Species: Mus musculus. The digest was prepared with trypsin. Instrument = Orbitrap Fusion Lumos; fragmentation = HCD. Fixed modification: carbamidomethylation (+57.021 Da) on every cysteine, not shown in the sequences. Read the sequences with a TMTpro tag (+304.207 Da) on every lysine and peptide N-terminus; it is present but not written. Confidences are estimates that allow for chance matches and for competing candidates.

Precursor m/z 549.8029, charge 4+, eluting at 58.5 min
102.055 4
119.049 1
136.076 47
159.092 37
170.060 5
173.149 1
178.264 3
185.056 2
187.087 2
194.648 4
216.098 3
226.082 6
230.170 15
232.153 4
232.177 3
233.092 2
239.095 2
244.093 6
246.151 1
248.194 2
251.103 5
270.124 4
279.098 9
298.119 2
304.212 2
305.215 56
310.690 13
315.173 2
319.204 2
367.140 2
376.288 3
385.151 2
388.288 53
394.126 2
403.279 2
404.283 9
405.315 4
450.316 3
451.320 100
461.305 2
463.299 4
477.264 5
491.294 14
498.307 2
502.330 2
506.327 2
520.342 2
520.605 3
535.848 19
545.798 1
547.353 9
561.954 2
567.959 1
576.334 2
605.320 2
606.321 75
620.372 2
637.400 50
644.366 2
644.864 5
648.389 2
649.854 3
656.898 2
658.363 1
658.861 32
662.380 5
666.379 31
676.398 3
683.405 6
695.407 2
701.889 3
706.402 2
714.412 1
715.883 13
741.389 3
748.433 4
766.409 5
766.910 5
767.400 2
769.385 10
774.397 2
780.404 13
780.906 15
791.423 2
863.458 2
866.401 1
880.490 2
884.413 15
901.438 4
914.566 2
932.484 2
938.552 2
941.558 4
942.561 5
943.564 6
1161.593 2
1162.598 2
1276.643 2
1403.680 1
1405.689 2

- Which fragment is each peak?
  y1 +K 451.320
y2 +W 637.400
y2 2+ 319.204
y4 +NE 880.490
y5 2+ +K 656.898
y6 2+ +D 714.412
b1 +W 491.294
b2 +D 606.321
b3 +Y 769.385
b4 +D 884.413
b5 2+ +K 658.861
b6 2+ +N 715.883
b7 2+ +E 780.404
y2-NH3 620.372
y2-NH3 2+ 310.690
y3-H2O 748.433
y4-NH3 863.458
y5-NH3 2+ 648.389
b4-H2O 866.401
b5-H2O 2+ 649.854
a1 463.299
a3 741.389
internal NE-CO 216.098
internal NE-H2O 226.082
internal NE 244.093
internal DY-CO 251.103
internal DY 279.098
internal DYD 394.126
internal KN 547.353
internal DKN 662.380
internal KNE 676.398
internal DKNE 791.423
E immonium 102.055
Y immonium 136.076
W immonium 159.092
tag ion 305.215
b7 2+ M+1 780.906

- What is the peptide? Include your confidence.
  - WDYDKNEWK 99%